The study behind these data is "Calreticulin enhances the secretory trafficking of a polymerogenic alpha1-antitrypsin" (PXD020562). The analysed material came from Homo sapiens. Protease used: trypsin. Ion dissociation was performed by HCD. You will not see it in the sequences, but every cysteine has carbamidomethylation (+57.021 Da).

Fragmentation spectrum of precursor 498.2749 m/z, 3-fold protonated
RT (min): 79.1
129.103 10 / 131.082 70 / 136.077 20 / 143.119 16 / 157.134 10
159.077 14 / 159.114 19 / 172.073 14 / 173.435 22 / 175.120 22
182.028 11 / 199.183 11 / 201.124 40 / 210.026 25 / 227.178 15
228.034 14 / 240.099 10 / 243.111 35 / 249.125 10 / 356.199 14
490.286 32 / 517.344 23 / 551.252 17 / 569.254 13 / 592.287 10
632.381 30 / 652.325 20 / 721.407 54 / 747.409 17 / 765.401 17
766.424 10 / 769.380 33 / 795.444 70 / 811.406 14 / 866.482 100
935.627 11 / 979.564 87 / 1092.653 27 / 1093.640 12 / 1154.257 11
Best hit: SANGAILAYDITKR
Posterior probability: 0.99
PTMs: none | Molecular formula: C65H109N19O21 | Monoisotopic mass: 1491.8045 Da | Share of listed intensity explained: 58% | Bonds covered: 8 of 13 | Organism: Homo sapiens | Measured neutral mass: 1491.803 Da | Residues whose order the peaks leave open: S1-A2, N3-A5, I11-K13
Explained peaks: 131.082 is a2, 136.077 is Y immonium, 159.077 is b2, 172.073 is internal NG, 175.120 is y1, 199.183 is internal IL-CO, 227.178 is internal IL, 243.111 is internal ANG, 356.199 is internal NGAI, 490.286 is y8++, 517.344 is y4, 632.381 is y5, 795.444 is y6, 866.482 is y7, 979.564 is y8, 1092.653 is y9